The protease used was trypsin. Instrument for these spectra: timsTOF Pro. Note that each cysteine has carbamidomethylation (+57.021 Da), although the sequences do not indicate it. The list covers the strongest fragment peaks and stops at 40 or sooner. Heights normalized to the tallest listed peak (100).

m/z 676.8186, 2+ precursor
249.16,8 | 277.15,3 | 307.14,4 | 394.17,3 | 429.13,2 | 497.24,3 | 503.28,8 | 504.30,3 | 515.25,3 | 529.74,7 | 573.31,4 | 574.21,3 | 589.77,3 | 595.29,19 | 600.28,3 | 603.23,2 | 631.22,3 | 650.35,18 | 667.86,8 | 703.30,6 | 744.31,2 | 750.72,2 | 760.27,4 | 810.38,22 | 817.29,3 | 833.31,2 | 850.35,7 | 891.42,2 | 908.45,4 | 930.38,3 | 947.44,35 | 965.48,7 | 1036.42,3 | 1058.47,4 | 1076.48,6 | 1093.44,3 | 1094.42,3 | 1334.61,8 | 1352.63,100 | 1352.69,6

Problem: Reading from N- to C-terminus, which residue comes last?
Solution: That is lysine (K).

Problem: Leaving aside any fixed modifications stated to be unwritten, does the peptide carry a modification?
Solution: No, nothing to report.

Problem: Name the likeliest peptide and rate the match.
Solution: YLEHCFGEGLK
Estimated confidence: 99%

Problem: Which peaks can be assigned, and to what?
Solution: 503.28 y(5) | 650.35 y(6) | 810.38 y(7) | 947.44 y(8) | 1076.48 y(9) | 595.29 y(10)++ | 277.15 b(2) | 703.30 b(5) | 850.35 b(6) | 1036.42 b(8) | 1093.44 b(9) | 1058.47 y(9)-H2O | 529.74 y(9)-H2O++ | 249.16 a(2) | 1352.63 precursor | 574.21 internal EHCF

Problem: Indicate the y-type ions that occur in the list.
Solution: y5, y6, y7, y8, y9 and y10.

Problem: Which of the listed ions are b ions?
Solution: b2, b5, b6, b8 and b9.

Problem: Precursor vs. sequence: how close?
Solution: The m/z calculates to 676.8188, so the error is -0.3 ppm.